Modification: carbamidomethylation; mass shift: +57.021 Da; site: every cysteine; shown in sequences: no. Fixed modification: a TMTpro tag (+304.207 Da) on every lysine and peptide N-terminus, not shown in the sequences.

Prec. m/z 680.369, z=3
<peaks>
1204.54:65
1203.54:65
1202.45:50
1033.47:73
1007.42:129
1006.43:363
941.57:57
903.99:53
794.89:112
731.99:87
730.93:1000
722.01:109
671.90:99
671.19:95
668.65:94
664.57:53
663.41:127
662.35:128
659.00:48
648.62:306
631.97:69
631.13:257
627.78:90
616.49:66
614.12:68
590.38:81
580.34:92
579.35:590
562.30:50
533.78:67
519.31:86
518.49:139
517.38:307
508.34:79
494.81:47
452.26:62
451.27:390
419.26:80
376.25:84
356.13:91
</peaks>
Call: APASSSSNPEEVQK
Confidence: good
Mods: only the fixed ones
Chemical formula: C74[13C]14H145N19[15N]4O31
Calculated monoisotopic mass: 2038.0828 Da
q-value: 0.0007
Protein match: Kanadaptin (SLC4A1AP, Q9BWU0)
Location: 35-48
Protein's organism: Homo sapiens
Precursor neutral mass: 2038.085 Da
Fragment matches: 376.25 (b1), 451.27 (y1), 452.26 (y1 isotope), 494.81 (b8-H2O++), 517.38 (y6++), 562.30 (y2-NH3), 579.35 (y2), 580.34 (y2 isotope), 722.01 (b12-H2O++), 730.93 (b12++), 794.89 (b13++), 1006.43 (b8), 1007.42 (b8 isotope), 1033.47 (y6)

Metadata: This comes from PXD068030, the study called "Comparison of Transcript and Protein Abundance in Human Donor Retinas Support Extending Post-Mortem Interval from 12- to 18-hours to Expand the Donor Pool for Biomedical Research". Sample origin: Homo sapiens. Sample conditions: material: retina (macular punch inferior to fovea); mixed in multiplex: post-mortem interval 12 h and 18 h, 7 donors; fraction: high pH fraction 20% acetonitrile. Enzyme used for proteolysis: trypsin. Recorded with CID fragmentation (instrument: Orbitrap Eclipse). Expect fragment mass errors of up to 0.5 m/z.